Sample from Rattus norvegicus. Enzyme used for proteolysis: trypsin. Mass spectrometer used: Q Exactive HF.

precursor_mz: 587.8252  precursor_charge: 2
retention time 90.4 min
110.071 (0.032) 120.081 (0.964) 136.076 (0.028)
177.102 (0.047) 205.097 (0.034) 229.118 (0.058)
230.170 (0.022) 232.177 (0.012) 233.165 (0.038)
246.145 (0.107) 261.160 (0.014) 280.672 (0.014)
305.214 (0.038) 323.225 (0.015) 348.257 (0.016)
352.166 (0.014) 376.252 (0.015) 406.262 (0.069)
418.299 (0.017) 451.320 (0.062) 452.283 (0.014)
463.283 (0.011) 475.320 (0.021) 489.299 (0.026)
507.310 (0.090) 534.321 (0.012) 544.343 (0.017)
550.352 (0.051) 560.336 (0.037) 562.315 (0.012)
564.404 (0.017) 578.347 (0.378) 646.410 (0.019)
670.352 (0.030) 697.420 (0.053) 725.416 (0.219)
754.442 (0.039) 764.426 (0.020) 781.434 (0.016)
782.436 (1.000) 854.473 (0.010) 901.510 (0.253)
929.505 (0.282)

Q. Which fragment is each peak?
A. 120.081 [F immonium], 177.102 [internal FG-CO], 205.097 [internal FG], 229.118 [y2-NH3], 233.165 [internal FL-CO], 246.145 [y2], 261.160 [internal FL], 305.214 [intact tag], 352.166 [internal FGF], 406.262 [b1], 489.299 [b2-H2O], 507.310 [b2], 550.352 [a3], 560.336 [b3-H2O], 578.347 [b3], 697.420 [a4], 725.416 [b4], 754.442 [a5], 764.426 [b5-H2O], 782.436 [b5], 901.510 [a6], 929.505 [b6]

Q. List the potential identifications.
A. (tmtpro)-TTAFGFLN
Posterior probability: 99%
Alternative assignments: -